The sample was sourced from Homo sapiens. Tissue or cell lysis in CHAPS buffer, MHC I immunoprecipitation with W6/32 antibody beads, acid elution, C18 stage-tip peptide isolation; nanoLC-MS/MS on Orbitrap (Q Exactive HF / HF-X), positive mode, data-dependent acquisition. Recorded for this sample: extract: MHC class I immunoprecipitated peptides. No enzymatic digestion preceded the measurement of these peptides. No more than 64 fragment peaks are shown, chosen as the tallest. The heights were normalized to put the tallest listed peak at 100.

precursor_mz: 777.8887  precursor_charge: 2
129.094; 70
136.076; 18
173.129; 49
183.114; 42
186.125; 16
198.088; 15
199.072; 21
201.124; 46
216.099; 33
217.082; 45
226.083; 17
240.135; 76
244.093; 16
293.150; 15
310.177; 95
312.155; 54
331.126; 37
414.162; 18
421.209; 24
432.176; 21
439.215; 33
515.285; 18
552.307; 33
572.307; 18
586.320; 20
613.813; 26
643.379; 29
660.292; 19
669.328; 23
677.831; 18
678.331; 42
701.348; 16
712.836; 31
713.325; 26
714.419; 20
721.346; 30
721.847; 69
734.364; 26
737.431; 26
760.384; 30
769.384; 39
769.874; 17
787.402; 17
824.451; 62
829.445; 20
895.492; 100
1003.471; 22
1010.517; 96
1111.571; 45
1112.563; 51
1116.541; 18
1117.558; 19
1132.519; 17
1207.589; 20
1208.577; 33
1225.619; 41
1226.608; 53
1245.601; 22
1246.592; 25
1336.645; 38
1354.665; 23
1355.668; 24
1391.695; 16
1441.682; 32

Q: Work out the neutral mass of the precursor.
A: It comes to 1553.763 Da, via (m/z − 1.00728) × 2.

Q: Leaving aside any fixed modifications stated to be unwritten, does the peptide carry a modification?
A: No modification to report.

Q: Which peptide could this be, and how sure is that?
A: {"ISENTDASGKIEKY": "very high, 99%"}

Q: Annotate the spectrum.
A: {"imm. Y": 136.076, "a2": 173.129, "b2-H2O": 183.114, "internal GK": 186.125, "internal NT-H2O": 198.088, "internal SE-H2O": 199.072, "b2": 201.124, "internal NT": 216.099, "internal SE": 217.082, "internal EN-H2O": 226.083, "internal EN": 244.093, "y2-NH3": 293.150, "y2": 310.177, "b3-H2O": 312.155, "internal SEN": 331.126, "y3-H2O": 421.209, "internal SENT": 432.176, "y3": 439.215, "y4": 552.307, "b6": 660.292, "y12++": 677.831, "y13-NH3++": 712.836, "y13++": 721.346, "y6": 737.431, "precursor-NH3++": 769.384, "y7": 824.451, "y8": 895.492, "b10": 1003.471, "y9": 1010.517, "y10": 1111.571, "b11": 1116.541, "y11-H2O": 1207.589, "y11-NH3": 1208.577, "y11": 1225.619, "b12": 1245.601, "y12-H2O": 1336.645, "y12": 1354.665, "b13-H2O": 1355.668, "y13": 1441.682}

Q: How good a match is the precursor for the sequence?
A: Referenced to the computed m/z of 777.8859, the error is +3.6 ppm.

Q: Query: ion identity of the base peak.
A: m/z 895.492 represents y8, namely the last 8 residues (ASGKIEKY), charge 1+.

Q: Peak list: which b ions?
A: b2, b6, b10, b11 and b12.